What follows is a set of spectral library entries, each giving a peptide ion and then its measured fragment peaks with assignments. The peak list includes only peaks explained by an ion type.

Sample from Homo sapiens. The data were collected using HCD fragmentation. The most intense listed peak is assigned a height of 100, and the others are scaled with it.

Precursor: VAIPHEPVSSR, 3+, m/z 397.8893
110.072 <8> [Imm-H]
143.119 <17> [a2]
157.134 <5> [int. AI-CO]
158.093 <1> [y1-NH3]
169.134 <2> [int. PV-CO]
171.114 <13> [b2]
175.120 <5> [y1]
185.130 <1> [int. AI]
197.129 <2> [int. PV]
207.125 <5> [int. PH-CO]
235.120 <68> [int. PH]
239.115 <4> [int. HE-CO]
249.100 <9> [int. HE-H2O]
262.153 <2> [y2]
267.110 <16> [int. HE]
273.157 <1> [y5^2]
284.162 <1> [int. PVS]
332.158 <2> [y3-NH3]
346.152 <2> [int. PHE-H2O]
348.204 <2> [int. IPH]
349.184 <10> [y3]
364.163 <14> [int. PHE]
406.208 <13> [y7^2]
445.731 <2> [y8-H2O^2]
448.253 <3> [y4]
454.735 <16> [y8^2]
477.249 <2> [int. IPHE]
527.296 <4> [y5-H2O]
528.280 <3> [y5-NH3]
545.307 <100> [y5]
656.340 <8> [y6-H2O]
674.350 <37> [y6]
811.409 <9> [y7]
908.459 <7> [y8]
Confidence in the match: 0.99

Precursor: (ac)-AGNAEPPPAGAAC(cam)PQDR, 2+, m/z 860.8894
175.118 <7> [y1]
243.110 <4> [int. GNA]
285.119 <31> [b3]
298.140 <7> [int. AEP]
356.157 <43> [b4]
468.168 <6> [b5-NH3]
515.260 <14> [y4]
521.742 <13> [y10^2]
570.268 <55> [y11^2]
618.794 <100> [y12^2]
675.289 <7> [y5]
746.326 <6> [y6]
874.384 <8> [y8]
1042.472 <21> [y10]
1139.521 <14> [y11]
1236.580 <57> [y12]
Confidence in the match: 0.99

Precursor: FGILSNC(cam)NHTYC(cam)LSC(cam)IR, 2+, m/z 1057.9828
175.119 <26> [y1]
205.097 <6> [b2]
288.201 <5> [y2]
318.182 <38> [b3]
448.230 <17> [y3]
535.267 <37> [y4]
648.345 <19> [y5]
799.328 <19> [y12^2]
808.380 <30> [y6]
833.840 <14> [y13-H2O^2]
842.853 <52> [y13^2]
890.384 <4> [y14-H2O^2]
890.880 <6> [y14-NH3^2]
899.393 <45> [y14^2]
955.932 <16> [y15^2]
971.443 <44> [y7]
984.452 <4> [y16^2]
1015.469 <5> [a9]
1043.458 <17> [b9]
1048.983 <32> [parent-H2O^2]
1049.471 <100> [parent-NH3^2]
1072.489 <62> [y8]
1127.496 <5> [b10-NH3]
1144.518 <6> [b10]
1209.560 <51> [y9]
1307.562 <6> [b11]
1323.589 <22> [y10]
1467.588 <5> [b12]
1483.617 <27> [y11]
1580.650 <7> [y12-NH3]
1597.651 <29> [y12]
1667.664 <7> [y13-NH3]
1684.701 <51> [y13]
1797.770 <5> [y14]
Confidence in the match: 0.99

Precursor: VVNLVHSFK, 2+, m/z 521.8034
110.071 <12> [Imm-H]
120.081 <6> [Imm-F]
129.102 <10> [y1-H2O]
130.086 <3> [y1-NH3]
147.112 <10> [y1]
171.149 <100> [a2]
199.144 <28> [b2]
200.138 <11> [int. NL-CO]
214.117 <10> [int. VN]
225.097 <10> [int. HS]
228.134 <3> [int. NL]
237.133 <8> [int. VH]
294.181 <6> [y2]
313.185 <23> [b3]
327.201 <11> [int. VNL]
354.155 <3> [int. HSF-H2O]
372.165 <5> [int. HSF]
381.211 <20> [y3]
398.274 <6> [a4]
422.737 <9> [y7^2]
426.269 <5> [b4]
464.262 <10> [int. NLVH]
500.261 <16> [y4-H2O]
518.271 <35> [y4]
599.326 <2> [y5-H2O]
617.338 <36> [y5]
730.424 <19> [y6]
826.457 <7> [y7-H2O]
827.443 <8> [y7-NH3]
844.463 <64> [y7]
943.529 <9> [y8]
Confidence in the match: 0.99